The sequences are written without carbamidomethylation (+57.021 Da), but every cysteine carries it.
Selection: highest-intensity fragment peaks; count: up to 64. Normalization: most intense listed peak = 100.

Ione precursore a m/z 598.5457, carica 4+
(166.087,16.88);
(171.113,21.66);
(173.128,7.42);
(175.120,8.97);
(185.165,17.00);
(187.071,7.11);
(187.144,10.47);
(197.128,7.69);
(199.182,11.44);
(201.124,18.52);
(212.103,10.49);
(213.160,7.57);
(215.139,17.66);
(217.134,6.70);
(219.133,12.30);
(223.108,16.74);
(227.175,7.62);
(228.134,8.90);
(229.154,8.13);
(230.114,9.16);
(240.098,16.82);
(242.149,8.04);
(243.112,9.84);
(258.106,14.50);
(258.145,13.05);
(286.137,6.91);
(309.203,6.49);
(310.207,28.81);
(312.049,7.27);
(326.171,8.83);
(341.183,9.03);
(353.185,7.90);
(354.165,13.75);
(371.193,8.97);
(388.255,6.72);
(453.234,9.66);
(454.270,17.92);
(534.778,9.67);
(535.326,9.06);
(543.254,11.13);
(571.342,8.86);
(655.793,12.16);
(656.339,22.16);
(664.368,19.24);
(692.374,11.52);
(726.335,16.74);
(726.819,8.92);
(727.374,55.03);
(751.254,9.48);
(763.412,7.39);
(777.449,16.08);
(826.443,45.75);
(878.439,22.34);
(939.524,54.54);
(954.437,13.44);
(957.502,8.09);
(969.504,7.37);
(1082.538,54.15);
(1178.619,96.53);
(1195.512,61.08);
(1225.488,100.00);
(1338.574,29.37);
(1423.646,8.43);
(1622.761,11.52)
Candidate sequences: {"AVVGEEALTSDDLLYLEFLQK and a calcium ion in place of two protons (+37.947 Da), position not fixed by the fragments": "40%"}
Explained peaks: b2 = 171.11; y2-NH3 = 258.15; y3 = 388.26; y4 = 535.33; y5 = 664.37; y6 = 777.45; b12 = 1225.49; b13 = 1338.57; y13 = 1622.76

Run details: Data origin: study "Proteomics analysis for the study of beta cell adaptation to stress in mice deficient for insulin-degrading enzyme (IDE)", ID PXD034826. Organism of origin: Mus musculus. Conditions of this sample: strain: NOD; material: pancreatic islets. The digesting enzyme was trypsin. Mass spectrometer used: timsTOF. Where isotope peaks gave a fragment's charge, it was converted to its singly charged m/z.